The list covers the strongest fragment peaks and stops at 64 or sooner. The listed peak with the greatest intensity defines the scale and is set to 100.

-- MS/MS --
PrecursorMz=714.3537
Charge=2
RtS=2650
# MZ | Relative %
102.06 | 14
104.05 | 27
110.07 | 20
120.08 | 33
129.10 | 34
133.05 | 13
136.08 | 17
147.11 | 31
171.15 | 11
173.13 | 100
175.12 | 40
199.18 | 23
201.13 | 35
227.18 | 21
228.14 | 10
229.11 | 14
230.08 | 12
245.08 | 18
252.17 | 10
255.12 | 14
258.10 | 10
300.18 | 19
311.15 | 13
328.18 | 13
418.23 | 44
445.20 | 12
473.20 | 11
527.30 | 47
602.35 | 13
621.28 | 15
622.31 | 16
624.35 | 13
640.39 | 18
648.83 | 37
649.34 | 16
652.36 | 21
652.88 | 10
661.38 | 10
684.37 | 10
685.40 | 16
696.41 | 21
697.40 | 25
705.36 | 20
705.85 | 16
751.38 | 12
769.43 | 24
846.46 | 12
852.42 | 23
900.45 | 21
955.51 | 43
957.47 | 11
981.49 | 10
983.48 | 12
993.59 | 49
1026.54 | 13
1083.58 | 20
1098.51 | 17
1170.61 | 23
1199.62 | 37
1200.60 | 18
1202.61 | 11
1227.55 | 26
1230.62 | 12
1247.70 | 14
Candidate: C[Carbamidomethyl]PSGAWELPGTPR 0.99
Mods: carbamidomethylation on C1
Elemental formula: C62H94N18O19S
Monoisotopic mass: 1426.6663 Da
Precursor mass error: +18.6 ppm
Protein: General transcription factor 3C polypeptide 2 (GTF3C2, Q8WUA4)
Position in protein: 476-488
Protein's organism: Homo sapiens
Neutral mass: 1426.693 Da
Stretches of unproven order: C1-P2, P9-P12
Peak assignments: y1 +R (175.12), y5 (527.30), y6 +L (640.39), y7 +E (769.43), y8 +W (955.51), y9 +A (1026.54), y10 +G (1083.58), y11 +S (1170.61), b2 +C[Carbamidomethyl]P (258.10), b5 +SGA (473.20), a1 (133.05), p-NH3^2 (705.85), imm E (102.06)

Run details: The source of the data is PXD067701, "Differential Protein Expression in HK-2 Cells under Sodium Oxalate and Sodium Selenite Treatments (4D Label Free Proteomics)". Derived from Homo sapiens. Sample details: strain: HK-2; material: cells; treatment: sodium oxalate. Digestion: trypsin. The measurements used Q Exactive as the mass spectrometer and HCD for fragmentation.